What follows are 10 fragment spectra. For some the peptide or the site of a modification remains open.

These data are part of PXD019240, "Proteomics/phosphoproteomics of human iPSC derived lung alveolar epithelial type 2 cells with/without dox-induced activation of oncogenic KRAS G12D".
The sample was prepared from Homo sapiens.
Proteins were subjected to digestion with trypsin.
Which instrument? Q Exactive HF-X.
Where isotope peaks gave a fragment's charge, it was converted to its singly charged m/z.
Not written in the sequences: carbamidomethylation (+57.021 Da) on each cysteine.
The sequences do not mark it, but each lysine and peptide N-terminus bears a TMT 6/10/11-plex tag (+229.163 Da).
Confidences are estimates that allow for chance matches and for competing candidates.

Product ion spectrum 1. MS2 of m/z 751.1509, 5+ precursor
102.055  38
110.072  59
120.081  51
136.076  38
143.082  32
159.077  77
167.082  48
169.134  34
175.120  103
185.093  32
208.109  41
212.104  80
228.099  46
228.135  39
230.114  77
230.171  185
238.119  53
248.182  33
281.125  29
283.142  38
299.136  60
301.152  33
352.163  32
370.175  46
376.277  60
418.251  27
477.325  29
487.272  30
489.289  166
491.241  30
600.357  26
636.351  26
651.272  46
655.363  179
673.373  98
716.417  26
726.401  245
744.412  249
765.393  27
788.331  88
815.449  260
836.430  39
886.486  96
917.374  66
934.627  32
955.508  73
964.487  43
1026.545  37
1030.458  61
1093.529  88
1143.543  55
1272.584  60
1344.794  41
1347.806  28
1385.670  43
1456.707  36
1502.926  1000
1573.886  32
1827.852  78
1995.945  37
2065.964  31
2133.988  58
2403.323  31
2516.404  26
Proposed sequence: STAPSAAASASASAAASS[Phospho]PAGGGAEALELLEHCGVCR, very low, 35%; else STAPSAAAS[Phospho]ASASAAASSPAGGGAEALELLEHCGVCR, very low, 30%; else STAPSAAASAS[Phospho]ASAAASSPAGGGAEALELLEHCGVCR, very low, 10%; else STAPSAAASASAS[Phospho]AAASSPAGGGAEALELLEHCGVCR, very low, 10%
The site of the modification is ambiguous.
From protein: Transcription intermediary factor 1-beta (TRIM28, Q13263) | Protein's organism: Homo sapiens
Annotation under the best match:
mz,ion
815.449,b7
744.412,b6
726.401,b6-H2O
230.171,cleaved tag
655.363,b5-H2O
489.289,b3
175.120,y1
673.373,b5
886.486,b8
788.331,y6
212.104,int(SAA-H2O)
1827.852,y17
230.114,int(SAA)
159.077,int(SA)
955.508,b9-H2O
917.374,y7
1030.458,y8
1272.584,y10
110.072,imm. H
1143.543,y9
167.082,int(PS-H2O)
651.272,y5
1385.670,y11
283.142,int(PAGG)
102.055,imm. E
1995.945,y19
1026.545,b10-H2O
1456.707,y12
301.152,int(SAAA)
143.082,int(AA)
185.093,int(PS)
491.241,y4
418.251,b2
716.417,a6

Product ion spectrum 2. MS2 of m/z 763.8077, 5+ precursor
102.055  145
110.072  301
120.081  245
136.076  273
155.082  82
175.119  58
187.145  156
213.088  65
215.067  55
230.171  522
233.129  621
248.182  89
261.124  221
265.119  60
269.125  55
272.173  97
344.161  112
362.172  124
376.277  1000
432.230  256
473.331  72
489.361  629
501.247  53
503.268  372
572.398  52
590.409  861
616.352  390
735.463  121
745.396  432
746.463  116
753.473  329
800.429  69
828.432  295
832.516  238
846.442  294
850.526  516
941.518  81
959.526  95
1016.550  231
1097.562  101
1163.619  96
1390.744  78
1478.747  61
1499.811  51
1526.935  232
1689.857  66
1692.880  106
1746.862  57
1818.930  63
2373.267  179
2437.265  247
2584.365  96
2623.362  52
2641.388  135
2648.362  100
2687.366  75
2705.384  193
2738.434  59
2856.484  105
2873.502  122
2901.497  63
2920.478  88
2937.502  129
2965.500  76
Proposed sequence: SDALETLGFLNHYQM[Oxidation]KNPNGPYPYTLK, very high, 99%
Monoisotopic mass: 3814.0009 Da | Bonds covered: 18 of 26 | From protein: Heterogeneous nuclear ribonucleoprotein L (HNRNPL, P14866) | Protein's organism: Homo sapiens
Annotation:
mz,ion
376.277,y1
590.409,y3
489.361,y2
233.129,int(PY-CO)
230.171,cleaved tag
850.526,y5
745.396,b5
616.352,b4
503.268,b3
753.473,y4
110.072,imm. H
828.432,b6-H2O
846.442,b6
136.076,imm. Y
432.230,b2
2437.265,b17
120.081,imm. F
832.516,y5-H2O
1016.550,b8
261.124,int(PY)
2705.384,b20
2373.267,b17-CH4SO
102.055,imm. E
2641.388,b20-CH4SO
2937.502,a22
362.172,int(PYT)
735.463,y4-H2O
344.161,int(PYT-H2O)
2856.484,y20
2648.362,b19
1163.619,b9
2584.365,b19-CH4SO
959.526,b7
155.082,int(GP)
941.518,b7-H2O
1390.744,b11
2965.500,b22
2687.366,b20-H2O
2901.497,b22-CH4SO
1818.930,b14
265.119,int(YT)
2738.434,b21-CH4SO
269.125,int(PNG)
572.398,y3-H2O

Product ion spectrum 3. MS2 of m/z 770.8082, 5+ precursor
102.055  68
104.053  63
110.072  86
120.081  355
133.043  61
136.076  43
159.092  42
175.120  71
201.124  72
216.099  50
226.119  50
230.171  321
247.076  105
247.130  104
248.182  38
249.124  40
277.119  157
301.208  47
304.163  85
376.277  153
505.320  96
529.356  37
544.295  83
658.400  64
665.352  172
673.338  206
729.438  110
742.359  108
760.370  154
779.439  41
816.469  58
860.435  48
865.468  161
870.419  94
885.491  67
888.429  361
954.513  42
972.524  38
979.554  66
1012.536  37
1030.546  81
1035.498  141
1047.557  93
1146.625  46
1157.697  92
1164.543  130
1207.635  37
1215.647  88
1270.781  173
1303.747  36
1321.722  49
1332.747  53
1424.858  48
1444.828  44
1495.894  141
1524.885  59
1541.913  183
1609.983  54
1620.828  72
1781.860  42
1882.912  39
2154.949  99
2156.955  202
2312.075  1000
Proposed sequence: VLEDNKLPGAICSLTCGGADIGTAMAKDER, high, 90%
Monoisotopic mass: 3849.0043 Da | Bonds covered: 8 of 29 | From protein: Alpha-aminoadipic semialdehyde dehydrogenase (ALDH7A1, P49419) | Protein's organism: Homo sapiens
Annotation:
mz,ion
230.171,cleaved tag
1270.781,b7
1495.894,b10
1157.697,b6
304.163,y2
1620.828,y14
175.120,y1
102.055,imm. E
104.053,imm. M
133.043,imm. C(cam)
1424.858,b9
1207.635,y9

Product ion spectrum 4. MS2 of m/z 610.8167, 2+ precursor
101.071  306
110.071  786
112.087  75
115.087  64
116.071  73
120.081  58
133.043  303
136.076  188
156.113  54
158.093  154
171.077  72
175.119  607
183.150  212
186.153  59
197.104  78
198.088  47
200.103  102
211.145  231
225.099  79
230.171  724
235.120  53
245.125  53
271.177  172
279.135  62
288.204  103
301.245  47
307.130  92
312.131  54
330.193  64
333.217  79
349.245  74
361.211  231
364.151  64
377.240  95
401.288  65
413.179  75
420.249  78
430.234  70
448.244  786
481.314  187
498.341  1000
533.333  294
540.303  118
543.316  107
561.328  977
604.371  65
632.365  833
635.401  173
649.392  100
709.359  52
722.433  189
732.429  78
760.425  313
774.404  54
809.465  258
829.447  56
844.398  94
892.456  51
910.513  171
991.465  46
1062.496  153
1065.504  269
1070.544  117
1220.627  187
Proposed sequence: FYAYGQSR, high, 90%
Monoisotopic mass: 1219.6189 Da | Bonds covered: 4 of 7 | From protein: Protein FAM13A (FAM13A, O94988) | Protein's organism: Homo sapiens
Annotation:
mz,ion
230.171,cleaved tag
175.119,y1
101.071,imm. Q
136.076,imm. Y
1220.627,precursor
158.093,y1-NH3
540.303,b2
377.240,b1
844.398,y7
112.087,imm. R-NH3
349.245,a1
120.081,imm. F
774.404,b4
245.125,y2-NH3

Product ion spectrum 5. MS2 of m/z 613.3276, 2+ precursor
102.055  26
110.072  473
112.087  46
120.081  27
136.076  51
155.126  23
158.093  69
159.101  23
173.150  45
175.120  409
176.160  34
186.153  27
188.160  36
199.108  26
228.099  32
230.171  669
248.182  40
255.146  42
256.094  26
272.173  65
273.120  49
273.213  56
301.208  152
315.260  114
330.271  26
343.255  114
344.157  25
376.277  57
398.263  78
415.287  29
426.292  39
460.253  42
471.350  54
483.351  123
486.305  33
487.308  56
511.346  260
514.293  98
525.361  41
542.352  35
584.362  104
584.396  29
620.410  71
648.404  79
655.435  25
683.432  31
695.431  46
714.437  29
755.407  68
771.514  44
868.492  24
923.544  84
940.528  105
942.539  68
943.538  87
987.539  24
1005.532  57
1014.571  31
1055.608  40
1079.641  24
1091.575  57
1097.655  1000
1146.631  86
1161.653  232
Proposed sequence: LM[Oxidation]VSM[Oxidation]LDR, high, 90%
Monoisotopic mass: 1224.6409 Da | Bonds covered: 2 of 7 | From protein: Sorcin (SRI, P30626) | Protein's organism: Homo sapiens
Annotation:
mz,ion
230.171,cleaved tag
175.120,y1
315.260,a1
343.255,b1
158.093,y1-NH3
273.120,y2-NH3
112.087,imm. R-NH3
525.361,b3-CH4SO
426.292,b2-CH4SO
987.539,b7-CH4SO

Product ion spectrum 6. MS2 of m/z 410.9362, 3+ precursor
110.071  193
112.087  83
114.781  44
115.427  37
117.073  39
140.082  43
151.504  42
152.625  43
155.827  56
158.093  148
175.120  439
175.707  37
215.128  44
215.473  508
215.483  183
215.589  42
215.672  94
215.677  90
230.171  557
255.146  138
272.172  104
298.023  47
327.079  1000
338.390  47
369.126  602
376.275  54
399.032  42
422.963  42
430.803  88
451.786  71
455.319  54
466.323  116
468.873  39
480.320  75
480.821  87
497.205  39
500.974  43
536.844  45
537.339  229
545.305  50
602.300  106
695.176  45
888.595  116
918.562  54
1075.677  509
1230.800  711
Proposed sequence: VKTTAPR, very high, 98%
Monoisotopic mass: 1229.7862 Da | Bonds covered: 5 of 6
Annotation:
mz,ion
1230.800,precursor
230.171,cleaved tag
175.120,y1
158.093,y1-NH3
255.146,y2-NH3
888.595,b4
272.172,y2
480.821,b5^2 iso1
112.087,imm. R-NH3
480.320,b5^2
451.786,y6^2
545.305,y5

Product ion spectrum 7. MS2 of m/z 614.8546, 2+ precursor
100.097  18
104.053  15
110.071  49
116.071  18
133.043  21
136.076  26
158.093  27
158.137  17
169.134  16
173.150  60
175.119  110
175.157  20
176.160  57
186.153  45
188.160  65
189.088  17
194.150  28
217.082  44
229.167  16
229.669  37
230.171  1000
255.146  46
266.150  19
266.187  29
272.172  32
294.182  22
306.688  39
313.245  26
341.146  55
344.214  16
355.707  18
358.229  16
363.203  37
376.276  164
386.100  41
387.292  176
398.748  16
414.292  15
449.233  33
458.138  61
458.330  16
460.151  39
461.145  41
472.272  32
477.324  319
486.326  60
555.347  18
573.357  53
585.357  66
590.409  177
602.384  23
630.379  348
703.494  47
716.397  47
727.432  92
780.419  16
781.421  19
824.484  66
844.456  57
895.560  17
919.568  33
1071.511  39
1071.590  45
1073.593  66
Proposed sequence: NQLMQLPR, high, 90%
Monoisotopic mass: 1227.6961 Da | Bonds covered: 7 of 7 | From protein: E3 ubiquitin-protein ligase LRSAM1 (LRSAM1, Q6UWE0) | Protein's organism: Homo sapiens
Annotation:
mz,ion
230.171,cleaved tag
175.119,y1
585.357,b3
844.456,b5
716.397,b4
255.146,y2-NH3
272.172,y2
472.272,b2
158.093,y1-NH3
344.214,b1
104.053,imm. M

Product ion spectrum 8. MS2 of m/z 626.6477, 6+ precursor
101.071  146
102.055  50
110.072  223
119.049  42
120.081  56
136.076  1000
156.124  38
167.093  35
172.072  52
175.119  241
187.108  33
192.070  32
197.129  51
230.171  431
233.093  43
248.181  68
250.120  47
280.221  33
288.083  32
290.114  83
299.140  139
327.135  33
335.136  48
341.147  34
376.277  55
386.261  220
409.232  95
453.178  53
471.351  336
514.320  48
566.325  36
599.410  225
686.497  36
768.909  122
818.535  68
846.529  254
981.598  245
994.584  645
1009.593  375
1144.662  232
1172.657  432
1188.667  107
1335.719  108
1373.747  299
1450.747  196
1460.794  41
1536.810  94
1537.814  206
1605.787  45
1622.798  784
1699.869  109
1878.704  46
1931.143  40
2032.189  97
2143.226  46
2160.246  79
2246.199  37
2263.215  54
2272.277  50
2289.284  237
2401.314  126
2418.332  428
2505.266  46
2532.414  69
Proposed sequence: KVCYYYDGDVGNYYYGQGHPMKPHR, very high, 99%
Monoisotopic mass: 3753.8429 Da | Bonds covered: 15 of 24 | From protein: Histone deacetylase 1 (HDAC1, Q13547) | Protein's organism: Homo sapiens
Annotation:
mz,ion
136.076,imm. Y
1622.798,b9
994.584,y6
1172.657,b5
230.171,cleaved tag
1009.593,b4
1373.747,y10
846.529,b3
981.598,a4
175.119,y1
1144.662,a5
110.072,imm. H
1450.747,b7
101.071,imm. Q
299.140,int(YY-CO)
768.909,y11^2
1699.869,y12
1335.719,b6
1188.667,y8
409.232,y3
1536.810,y11
818.535,a3
172.072,int(GN)
335.136,int(GNY)
566.325,y7^2
686.497,b2
327.135,int(YY)
288.083,int(DGD)

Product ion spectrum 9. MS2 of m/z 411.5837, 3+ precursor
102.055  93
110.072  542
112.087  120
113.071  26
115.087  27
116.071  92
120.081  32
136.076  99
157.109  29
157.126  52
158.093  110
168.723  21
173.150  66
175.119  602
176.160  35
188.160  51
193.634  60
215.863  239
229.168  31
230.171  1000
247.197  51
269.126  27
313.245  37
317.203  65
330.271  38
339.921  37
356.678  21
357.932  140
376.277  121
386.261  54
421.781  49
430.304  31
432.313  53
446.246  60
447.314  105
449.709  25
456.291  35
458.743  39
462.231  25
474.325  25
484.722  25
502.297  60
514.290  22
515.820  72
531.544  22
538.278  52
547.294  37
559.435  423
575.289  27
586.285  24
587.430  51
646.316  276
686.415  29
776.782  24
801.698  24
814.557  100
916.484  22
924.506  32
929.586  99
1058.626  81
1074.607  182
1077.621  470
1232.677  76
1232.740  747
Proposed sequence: KPSASER, high, 90%
Monoisotopic mass: 1231.7290 Da | Bonds covered: 5 of 6 | From protein: Pericentriolar material 1 protein (PCM1, Q15154) | Protein's organism: Homo sapiens
Annotation:
mz,ion
230.171,cleaved tag
1232.740,precursor
175.119,y1
559.435,a1
646.316,y6
112.087,imm. R-NH3
158.093,y1-NH3
929.586,b5
102.055,imm. E
1058.626,b6
386.261,b3^2
587.430,b1
421.781,b4^2
456.291,b5-H2O^2
157.109,y1-H2O
462.231,y4

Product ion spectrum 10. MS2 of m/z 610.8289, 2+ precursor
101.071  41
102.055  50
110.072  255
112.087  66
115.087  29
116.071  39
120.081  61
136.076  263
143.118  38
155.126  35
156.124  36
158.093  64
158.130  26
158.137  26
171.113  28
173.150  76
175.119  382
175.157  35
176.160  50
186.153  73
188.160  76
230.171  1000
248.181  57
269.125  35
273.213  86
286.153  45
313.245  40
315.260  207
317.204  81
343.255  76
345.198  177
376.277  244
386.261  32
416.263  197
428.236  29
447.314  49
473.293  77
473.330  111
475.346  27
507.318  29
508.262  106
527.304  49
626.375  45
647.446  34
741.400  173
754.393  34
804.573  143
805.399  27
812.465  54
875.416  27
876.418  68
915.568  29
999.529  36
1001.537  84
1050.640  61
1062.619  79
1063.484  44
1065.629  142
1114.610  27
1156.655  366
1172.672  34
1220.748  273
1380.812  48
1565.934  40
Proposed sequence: DM[Oxidation]VVDIQR, high, 90%
Monoisotopic mass: 1219.6434 Da | Bonds covered: 3 of 7 | From protein: Nuclear migration protein nudC (NUDC, Q9Y266) | Protein's organism: Homo sapiens
Annotation:
mz,ion
230.171,cleaved tag
175.119,y1
416.263,y3
345.198,b1
741.400,b5-CH4SO
317.204,a1
112.087,imm. R-NH3
158.093,y1-NH3
812.465,y7-CH4SO
527.304,b3-CH4SO
286.153,y2-NH3
626.375,b4-CH4SO
101.071,imm. Q
428.236,b2-CH4SO
805.399,b5